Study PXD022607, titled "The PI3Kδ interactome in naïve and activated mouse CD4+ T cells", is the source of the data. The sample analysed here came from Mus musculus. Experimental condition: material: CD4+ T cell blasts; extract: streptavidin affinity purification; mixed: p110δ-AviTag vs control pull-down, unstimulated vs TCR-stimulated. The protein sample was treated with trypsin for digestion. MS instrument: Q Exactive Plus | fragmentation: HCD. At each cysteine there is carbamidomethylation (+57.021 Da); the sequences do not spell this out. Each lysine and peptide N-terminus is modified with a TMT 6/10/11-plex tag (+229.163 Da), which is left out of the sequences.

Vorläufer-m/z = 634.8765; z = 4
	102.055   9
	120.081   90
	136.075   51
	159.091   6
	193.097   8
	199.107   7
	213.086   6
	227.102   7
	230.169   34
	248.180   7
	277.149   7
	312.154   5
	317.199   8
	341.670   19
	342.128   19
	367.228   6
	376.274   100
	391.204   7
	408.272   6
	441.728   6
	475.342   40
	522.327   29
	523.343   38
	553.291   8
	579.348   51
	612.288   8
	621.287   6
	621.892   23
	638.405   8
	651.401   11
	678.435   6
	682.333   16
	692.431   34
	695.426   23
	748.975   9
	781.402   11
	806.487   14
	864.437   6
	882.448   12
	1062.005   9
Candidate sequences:
1) DLKLDNLLLDTEGYVK	very high, 99%
Modified residues: only the fixed ones
Precursor error: +0.0 ppm
Explained intensity: 54%
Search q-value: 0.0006
Protein: Serine/threonine-protein kinase N1 (Pkn1, P70268)
Protein's organism: Mus musculus
Ions assigned: 376.27 -> y1 | 579.35 -> b6++ | 136.08 -> Imm-Y | 475.34 -> y2 | 230.17 -> tag ion | 692.43 -> b8++ | 522.33 -> b5++ | 695.43 -> y4 | 806.49 -> b10++ | 748.98 -> b9++ | 102.06 -> Imm-E | 638.41 -> y3 | 317.20 -> a1 | 408.27 -> b3++